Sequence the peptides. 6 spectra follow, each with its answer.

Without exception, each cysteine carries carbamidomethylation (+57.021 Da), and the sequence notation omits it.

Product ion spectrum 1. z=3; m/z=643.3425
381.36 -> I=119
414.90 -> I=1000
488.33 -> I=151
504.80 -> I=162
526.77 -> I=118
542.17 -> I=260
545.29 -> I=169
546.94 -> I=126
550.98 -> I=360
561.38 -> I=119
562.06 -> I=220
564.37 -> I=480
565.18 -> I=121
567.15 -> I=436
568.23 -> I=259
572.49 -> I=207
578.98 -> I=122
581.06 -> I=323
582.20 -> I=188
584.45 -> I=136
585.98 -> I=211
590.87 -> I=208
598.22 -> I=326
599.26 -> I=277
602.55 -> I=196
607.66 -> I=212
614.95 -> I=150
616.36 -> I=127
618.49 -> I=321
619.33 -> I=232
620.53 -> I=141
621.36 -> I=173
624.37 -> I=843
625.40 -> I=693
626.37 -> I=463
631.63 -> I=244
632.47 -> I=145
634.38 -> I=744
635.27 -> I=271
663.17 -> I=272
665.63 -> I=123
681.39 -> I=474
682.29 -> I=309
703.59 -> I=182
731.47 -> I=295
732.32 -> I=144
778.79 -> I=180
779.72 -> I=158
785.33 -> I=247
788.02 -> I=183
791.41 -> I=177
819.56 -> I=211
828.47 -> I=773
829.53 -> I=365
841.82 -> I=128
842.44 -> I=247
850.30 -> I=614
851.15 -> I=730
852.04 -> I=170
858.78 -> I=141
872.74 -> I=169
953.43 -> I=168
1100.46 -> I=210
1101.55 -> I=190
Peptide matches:
#1 EVPELLSANFPILDTNR | 0.99
Identified fragments: 414.90 y7++, 624.37 y11++, 828.47 y7, 850.30 y15++, 829.53 y7 M+1, 550.98 b10++, 581.06 y10++, 618.49 y5, 731.47 y6, 1100.46 b10, 703.59 b13-H2O++, 545.29 y9++, 953.43 b9, 732.32 y6 M+1

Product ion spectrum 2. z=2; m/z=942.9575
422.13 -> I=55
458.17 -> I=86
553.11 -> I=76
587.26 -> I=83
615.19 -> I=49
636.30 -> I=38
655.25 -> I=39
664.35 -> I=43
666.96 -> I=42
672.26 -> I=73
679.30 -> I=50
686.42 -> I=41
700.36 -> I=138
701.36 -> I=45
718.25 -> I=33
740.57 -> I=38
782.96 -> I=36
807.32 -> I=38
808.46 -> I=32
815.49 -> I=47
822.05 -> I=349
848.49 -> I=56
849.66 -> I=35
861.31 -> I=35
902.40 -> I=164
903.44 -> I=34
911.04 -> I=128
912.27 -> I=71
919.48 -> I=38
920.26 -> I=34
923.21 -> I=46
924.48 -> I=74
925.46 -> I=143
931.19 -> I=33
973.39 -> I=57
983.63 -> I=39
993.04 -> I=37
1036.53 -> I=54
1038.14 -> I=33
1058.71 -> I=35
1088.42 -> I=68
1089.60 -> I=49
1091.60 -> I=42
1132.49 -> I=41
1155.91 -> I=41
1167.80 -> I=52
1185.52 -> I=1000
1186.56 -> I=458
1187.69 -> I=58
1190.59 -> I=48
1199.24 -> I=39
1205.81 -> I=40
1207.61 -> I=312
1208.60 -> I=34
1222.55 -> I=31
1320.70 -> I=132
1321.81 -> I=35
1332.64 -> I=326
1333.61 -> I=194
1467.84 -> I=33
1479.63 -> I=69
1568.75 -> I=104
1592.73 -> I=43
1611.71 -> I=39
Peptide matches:
#1 IEYM(+15.99)FPDASEVEALVR | 0.99
Identified fragments: 1185.52 y11, 1186.56 y11 M+1, 822.05 y14++, 1332.64 y12, 1333.61 y12 M+1, 902.40 y8, 700.36 b5, 458.17 y4, 587.26 y5, 553.11 b4, 672.26 a5, 912.27 b7, 1479.63 y13, 1088.42 y10, 973.39 y9, 1089.60 y10 M+1, 815.49 y7, 701.36 b5 M+1, 686.42 y6, 1611.71 b14, 903.44 y8 M+1

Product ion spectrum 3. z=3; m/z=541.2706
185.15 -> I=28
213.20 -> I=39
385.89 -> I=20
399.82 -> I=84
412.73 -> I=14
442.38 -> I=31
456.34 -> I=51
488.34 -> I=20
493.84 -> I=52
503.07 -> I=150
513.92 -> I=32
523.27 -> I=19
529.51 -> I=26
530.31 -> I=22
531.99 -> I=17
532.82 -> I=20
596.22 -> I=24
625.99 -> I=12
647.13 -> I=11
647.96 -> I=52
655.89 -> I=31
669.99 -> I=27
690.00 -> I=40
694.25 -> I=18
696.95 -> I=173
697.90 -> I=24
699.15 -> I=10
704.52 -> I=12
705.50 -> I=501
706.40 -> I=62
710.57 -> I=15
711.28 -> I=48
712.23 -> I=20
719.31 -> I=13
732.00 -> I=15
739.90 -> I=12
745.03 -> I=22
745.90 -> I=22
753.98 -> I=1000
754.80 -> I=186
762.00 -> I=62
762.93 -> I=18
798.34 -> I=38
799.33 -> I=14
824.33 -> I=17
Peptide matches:
#1 VLVEHGYIDSHQQP | 0.99
Identified fragments: 753.98 b13++, 705.50 y12++, 503.07 b13+++, 399.82 b7++, 762.00 y13++, 456.34 b8++, 711.28 y6, 690.00 b12++, 213.20 b2, 798.34 b7, 655.89 y11++, 185.15 a2, 596.22 y5, 712.23 y6 M+1, 799.33 b7 M+1

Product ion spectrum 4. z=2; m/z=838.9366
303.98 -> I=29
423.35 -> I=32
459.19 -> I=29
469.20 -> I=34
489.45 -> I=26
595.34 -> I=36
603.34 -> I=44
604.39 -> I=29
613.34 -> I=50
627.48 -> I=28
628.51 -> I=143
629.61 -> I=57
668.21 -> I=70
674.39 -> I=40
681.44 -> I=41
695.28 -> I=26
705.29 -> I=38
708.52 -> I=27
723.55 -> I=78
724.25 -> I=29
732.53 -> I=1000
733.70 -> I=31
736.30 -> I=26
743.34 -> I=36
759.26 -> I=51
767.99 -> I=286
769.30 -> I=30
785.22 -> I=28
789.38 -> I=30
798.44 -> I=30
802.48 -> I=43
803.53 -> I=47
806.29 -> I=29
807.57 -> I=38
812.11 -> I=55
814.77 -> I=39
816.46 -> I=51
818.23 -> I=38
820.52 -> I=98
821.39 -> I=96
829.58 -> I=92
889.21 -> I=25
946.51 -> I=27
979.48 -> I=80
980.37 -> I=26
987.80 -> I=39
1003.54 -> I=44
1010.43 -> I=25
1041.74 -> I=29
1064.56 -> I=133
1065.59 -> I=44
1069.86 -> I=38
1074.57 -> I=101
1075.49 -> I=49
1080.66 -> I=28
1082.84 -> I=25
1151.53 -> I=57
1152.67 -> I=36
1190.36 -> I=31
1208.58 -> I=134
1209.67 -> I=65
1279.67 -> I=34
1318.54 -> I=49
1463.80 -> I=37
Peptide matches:
#1 AAAPSAGSPLWSSAYLK | 0.99
Identified fragments: 732.53 y14++, 767.99 y15++, 1208.58 y11, 1064.56 y9, 829.58 p-H2O++, 668.21 y6, 1209.67 y11 M+1, 1151.53 y10, 613.34 b8, 1065.59 y9 M+1, 1463.80 y14, 1152.67 y10 M+1, 469.20 b6, 1279.67 y12, 423.35 y3

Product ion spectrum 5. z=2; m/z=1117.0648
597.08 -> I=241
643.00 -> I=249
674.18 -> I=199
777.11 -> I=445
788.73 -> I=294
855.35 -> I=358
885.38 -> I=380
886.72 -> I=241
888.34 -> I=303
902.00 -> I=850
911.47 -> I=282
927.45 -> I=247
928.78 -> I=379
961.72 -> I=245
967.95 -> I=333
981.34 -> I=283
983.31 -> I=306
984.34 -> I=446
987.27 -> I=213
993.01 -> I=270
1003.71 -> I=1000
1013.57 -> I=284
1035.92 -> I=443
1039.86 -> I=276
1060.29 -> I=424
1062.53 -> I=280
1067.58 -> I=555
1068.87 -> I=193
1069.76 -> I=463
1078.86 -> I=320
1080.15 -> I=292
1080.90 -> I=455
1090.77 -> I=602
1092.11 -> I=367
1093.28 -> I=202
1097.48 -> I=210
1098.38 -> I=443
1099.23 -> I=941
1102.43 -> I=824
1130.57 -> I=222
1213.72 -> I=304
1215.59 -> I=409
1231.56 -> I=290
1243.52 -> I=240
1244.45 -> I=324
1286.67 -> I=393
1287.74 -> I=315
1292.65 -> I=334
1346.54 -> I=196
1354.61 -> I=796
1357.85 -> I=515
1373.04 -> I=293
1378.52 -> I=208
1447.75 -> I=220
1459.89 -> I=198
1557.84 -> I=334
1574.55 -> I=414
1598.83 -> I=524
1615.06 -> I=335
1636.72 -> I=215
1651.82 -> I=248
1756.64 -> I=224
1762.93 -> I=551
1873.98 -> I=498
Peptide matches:
#1 ANNTAYGLAAAIVSNDIDVANR | 0.90
Identified fragments: 1003.71 y9, 1102.43 y10, 1598.83 y16, 1357.85 y13, 1873.98 b19, 1215.59 y11, 1286.67 y12, 967.95 y19++, 1287.74 y12 M+1, 674.18 b7-H2O

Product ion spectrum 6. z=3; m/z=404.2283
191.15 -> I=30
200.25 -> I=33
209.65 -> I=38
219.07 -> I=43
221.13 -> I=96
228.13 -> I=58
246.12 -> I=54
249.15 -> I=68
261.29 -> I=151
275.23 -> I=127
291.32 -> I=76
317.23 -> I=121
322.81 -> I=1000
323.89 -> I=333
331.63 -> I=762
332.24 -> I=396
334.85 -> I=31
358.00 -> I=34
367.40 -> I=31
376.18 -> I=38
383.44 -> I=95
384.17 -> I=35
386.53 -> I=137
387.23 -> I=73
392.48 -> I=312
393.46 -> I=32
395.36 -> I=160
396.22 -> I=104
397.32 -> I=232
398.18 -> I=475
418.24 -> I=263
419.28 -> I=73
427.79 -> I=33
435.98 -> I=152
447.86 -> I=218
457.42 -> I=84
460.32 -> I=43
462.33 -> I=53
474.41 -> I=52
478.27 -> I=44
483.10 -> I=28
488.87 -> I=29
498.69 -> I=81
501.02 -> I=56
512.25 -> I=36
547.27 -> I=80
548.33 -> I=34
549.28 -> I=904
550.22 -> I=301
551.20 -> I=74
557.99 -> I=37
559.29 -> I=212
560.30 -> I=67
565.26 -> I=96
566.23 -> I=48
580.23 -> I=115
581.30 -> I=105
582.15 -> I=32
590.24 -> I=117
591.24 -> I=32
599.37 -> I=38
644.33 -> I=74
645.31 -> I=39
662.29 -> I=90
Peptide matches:
#1 GHAVLAPFTAAR | 0.99
Identified fragments: 549.28 b6, 331.63 y6++, 398.18 p-H2O+++, 550.22 b6 M+1, 418.24 y4, 397.32 b8++, 447.86 b9++, 275.23 b6++, 317.23 y3, 565.26 y5, 662.29 y6, 419.28 y4 M+1, 246.12 y2, 566.23 y5 M+1, 478.27 b5

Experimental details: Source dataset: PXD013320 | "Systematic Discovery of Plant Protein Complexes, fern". Species sampled: Ceratopteris richardii. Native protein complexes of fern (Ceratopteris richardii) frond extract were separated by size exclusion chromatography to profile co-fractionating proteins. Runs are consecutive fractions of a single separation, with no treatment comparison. Digested with trypsin. Instrument for these spectra: Orbitrap Fusion. Expect fragment mass errors of up to 0.5 m/z.